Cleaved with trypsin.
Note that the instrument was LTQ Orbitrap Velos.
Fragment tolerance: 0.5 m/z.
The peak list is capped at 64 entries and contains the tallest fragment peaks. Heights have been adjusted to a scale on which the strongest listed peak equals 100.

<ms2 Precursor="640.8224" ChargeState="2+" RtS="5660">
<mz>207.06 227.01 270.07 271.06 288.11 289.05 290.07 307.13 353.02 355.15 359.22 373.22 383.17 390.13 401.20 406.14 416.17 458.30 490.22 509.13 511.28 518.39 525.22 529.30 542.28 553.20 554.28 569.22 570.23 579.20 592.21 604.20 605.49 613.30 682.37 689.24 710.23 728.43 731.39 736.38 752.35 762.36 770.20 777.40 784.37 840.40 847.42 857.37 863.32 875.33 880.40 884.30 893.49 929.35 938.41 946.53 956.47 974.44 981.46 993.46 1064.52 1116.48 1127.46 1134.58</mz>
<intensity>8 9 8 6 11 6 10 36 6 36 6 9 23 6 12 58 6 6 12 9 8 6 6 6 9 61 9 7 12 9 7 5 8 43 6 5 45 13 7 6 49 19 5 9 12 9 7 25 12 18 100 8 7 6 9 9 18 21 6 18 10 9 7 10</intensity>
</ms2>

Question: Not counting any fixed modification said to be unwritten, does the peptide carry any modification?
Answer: Yes, as follows: carbamidomethylation on C10.

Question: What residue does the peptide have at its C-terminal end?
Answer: Residue: lysine (K).

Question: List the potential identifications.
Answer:
* ESAIQQAFVC(cam)K	99%

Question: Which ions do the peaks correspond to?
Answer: 880.40: y7, 553.20: y4, 406.14: y3, 752.35: y6, 710.23: b7-H2O, 307.13: y2, 857.37: b8-H2O, 383.17: b4-H2O, 974.44: b9, 993.46: y8, 956.47: b9-H2O, 875.33: b8, 728.43: b7, 401.20: b4, 288.11: b3, 290.07: y2-NH3, 1064.52: y9, 1134.58: b10, 373.22: a4, 554.28: y4 isotope, 1116.48: b10-H2O, 511.28: b5-H2O, 270.07: b3-H2O, 847.42: a8, 529.30: b5